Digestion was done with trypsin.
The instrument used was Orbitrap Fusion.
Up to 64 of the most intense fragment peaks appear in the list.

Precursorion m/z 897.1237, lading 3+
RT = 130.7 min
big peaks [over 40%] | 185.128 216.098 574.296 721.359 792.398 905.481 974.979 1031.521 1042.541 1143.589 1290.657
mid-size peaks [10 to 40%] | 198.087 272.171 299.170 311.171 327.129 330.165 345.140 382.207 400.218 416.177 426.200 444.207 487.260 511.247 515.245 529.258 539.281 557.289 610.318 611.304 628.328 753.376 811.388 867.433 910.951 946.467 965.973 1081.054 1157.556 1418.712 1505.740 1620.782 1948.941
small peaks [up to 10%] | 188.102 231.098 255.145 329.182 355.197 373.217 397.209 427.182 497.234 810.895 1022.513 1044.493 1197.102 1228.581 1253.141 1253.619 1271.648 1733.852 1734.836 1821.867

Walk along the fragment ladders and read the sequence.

Taking the precursor at m/z 897.1237 with its charge of 3+, we get a neutral mass of 2688.349 Da.

From a start of water plus a proton (19.018), the y ions read from the C-terminal end:
y2 272.171: +253.153 = possibly P + R (order not shown)
y3 373.217: +101.046 = T
y4 487.260: +114.043 = N
y5 574.296: +87.036 = S
y6 721.359: +147.063 = F
y7 792.398: +71.039 = A
y8 905.481: +113.083 = L/I
y9 1042.541: +137.060 = H
y10 1143.589: +101.048 = T
y11 1290.657: +147.068 = F
y12 1418.712: +128.055 = Q
y13 1505.740: +87.028 = S
y14 1620.782: +115.042 = D
y15 1733.852: +113.070 = L/I
y? 1948.941: +215.089 = possibly N + T, or Q + S (order not shown)
Final y -> MH+: 740.42 = a stretch that the mass alone does not identify

b series | from N-terminus | start H+ (1.007):
b2 185.128: +184.121 = possibly A + L/I (order not shown)
b3 299.170: +114.042 = N
b4 400.218: +101.048 = T
b5 529.258: +129.040 = E
b6 628.328: +99.070 = V
b? 1271.648: +643.320 = a stretch that the mass alone does not identify

Between the cleavages of b 628.328 and y 1948.941, by the precursor mass: 113.09 = L/I

Putting the steps together: (184.121 Da)NTEVL(215.089 Da)LDSQFTHLAFSNT(253.153 Da). This is not a full sequence. Each L may be isoleucine.

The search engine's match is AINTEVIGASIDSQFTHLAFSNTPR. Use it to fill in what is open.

184.121 Da is AI, whose residues add up to 184.121.
215.089 Da is GAS, whose residues add up to 215.091.
253.153 Da is PR, whose residues add up to 253.154.
Its calculated mass is 2688.351 Da, and the precursor gives 2688.349.

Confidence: 99%
Peak labels: y7 (792.398); y18 2+ (974.979); y19 2+ (1031.521); int. NT (216.098); y10 (1143.589); y6 (721.359); y8 (905.481); y11 (1290.657); y9 (1042.541); y5 (574.296); b2 (185.128); y14 (1620.782); b3 (299.170); int. NT-H2O (198.087); y20 2+ (1081.054); y13 (1505.740); b5-H2O (511.247); b6 (628.328); int. NTEV (444.207); y16 2+ (910.951); int. NTE (345.140); b5 (529.258); y13 2+ (753.376); b6-NH3 (611.304); b6-H2O (610.318); int. INT-H2O (311.171); y2 (272.171); int. NTE-H2O (327.129); b4 (400.218); b4-H2O (382.207); y12 (1418.712); y17 2+ (946.467); int. TEV (330.165); y15 2+ (867.433); y18 (1948.941); y4 (487.260); y18-H2O 2+ (965.973); y14 2+ (810.895); int. INT (329.182); y19-H2O 2+ (1022.513); y2-NH3 (255.145); int. TE (231.098); y3 (373.217); b13 (1271.648); y15 (1733.852); int. NT-CO (188.102); b13-H2O (1253.619)